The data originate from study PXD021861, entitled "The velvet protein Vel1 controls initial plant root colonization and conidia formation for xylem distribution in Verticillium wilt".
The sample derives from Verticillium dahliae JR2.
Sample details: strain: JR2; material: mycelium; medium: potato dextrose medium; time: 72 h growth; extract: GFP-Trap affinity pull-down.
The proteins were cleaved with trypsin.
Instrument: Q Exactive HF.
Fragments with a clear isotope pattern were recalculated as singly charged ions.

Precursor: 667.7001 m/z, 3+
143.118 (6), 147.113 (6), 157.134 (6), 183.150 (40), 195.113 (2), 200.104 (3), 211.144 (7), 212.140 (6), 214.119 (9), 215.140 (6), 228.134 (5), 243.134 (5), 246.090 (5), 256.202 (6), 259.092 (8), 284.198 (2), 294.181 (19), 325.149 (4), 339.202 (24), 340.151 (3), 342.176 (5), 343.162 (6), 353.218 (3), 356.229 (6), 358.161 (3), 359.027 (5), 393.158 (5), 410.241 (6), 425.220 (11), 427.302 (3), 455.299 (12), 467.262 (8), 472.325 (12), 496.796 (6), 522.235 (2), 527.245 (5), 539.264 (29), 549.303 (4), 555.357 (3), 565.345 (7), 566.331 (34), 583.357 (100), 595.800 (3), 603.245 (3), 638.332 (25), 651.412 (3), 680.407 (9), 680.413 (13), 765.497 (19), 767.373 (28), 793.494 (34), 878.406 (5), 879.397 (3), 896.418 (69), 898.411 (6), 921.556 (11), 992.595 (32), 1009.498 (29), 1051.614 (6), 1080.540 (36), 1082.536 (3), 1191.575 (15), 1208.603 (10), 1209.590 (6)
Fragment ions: 583.357 (b5); 896.418 (y7); 183.150 (internal PI-CO); 1080.540 (y9); 793.494 (b7); 566.331 (b5-NH3); 992.595 (b9); 1009.498 (y8); 539.264 (y4); 767.373 (y6); 638.332 (y5); 339.202 (b3-NH3); 765.497 (a7); 294.181 (y2); 1191.575 (y10-NH3); 455.299 (b4); 425.220 (y3); 921.556 (b8); 1208.603 (y10); 680.407 (b6); 214.119 (internal NV); 259.092 (internal EE); 467.262 (internal QPIQ); 211.144 (internal PI); 565.345 (b5-H2O); 147.113 (y1); 215.140 (internal IE-CO); 496.796 (b9^2); 343.162 (internal EVN); 410.241 (internal PIQA); 356.229 (b3); 878.406 (y7-H2O); 228.134 (internal LN); 342.176 (internal NVQ); 393.158 (internal NMF); 243.134 (internal IE); 246.090 (internal NM); 325.149 (internal EVN-H2O); 595.800 (y10-H2O^2); 879.397 (y7-NH3); 340.151 (internal EEV-H2O); 200.104 (internal QA); 358.161 (internal EEV); 427.302 (a4); 555.357 (a5); 522.235 (y4-NH3)
Ranked matches:
1) KLNVQPIQAIEEVNMFK 99%
Chemical formula: C90H149N23O26S
Monoisotopic mass: 2000.0765 Da
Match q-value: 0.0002
Precursor neutral mass: 2000.078 Da